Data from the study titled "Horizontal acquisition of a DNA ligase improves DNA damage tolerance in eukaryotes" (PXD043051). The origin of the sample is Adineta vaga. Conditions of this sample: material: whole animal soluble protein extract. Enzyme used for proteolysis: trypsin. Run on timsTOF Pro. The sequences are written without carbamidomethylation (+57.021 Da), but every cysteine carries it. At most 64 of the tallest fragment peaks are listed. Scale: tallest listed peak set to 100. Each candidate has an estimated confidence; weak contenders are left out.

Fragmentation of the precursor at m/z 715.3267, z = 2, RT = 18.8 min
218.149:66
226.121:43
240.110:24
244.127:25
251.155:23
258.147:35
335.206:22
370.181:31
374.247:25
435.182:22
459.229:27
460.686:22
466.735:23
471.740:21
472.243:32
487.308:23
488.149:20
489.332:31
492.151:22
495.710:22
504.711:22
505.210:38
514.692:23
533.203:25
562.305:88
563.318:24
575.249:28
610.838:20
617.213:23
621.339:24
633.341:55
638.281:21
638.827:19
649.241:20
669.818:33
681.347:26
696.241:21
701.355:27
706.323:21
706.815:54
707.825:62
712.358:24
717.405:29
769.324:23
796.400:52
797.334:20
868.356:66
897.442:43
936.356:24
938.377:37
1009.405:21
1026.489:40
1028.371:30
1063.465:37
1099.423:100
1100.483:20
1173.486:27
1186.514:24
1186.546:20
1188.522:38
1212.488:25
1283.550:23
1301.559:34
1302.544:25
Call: KDCETYACAIAK (secure)
Intensity explained: 45%
Cleavages seen: 11 of 11
Observed mass: 1428.639 Da
Order not fixed by the main ion series: none
Fragment annotation: 218.149 -> y2 | 226.121 -> b2-H2O | 244.127 -> b2 | 505.210 -> a4 | 514.692 -> b8²⁺ | 533.203 -> b4 | 562.305 -> y5 | 617.213 -> b5-NH3 | 633.341 -> y6 | 706.323 -> parent-H2O²⁺ | 706.815 -> parent-NH3²⁺ | 796.400 -> y7 | 868.356 -> b7 | 897.442 -> y8 | 1026.489 -> y9 | 1028.371 -> b8 | 1099.423 -> b9 | 1186.514 -> y10 | 1212.488 -> b10 | 1283.550 -> b11 | 1301.559 -> y11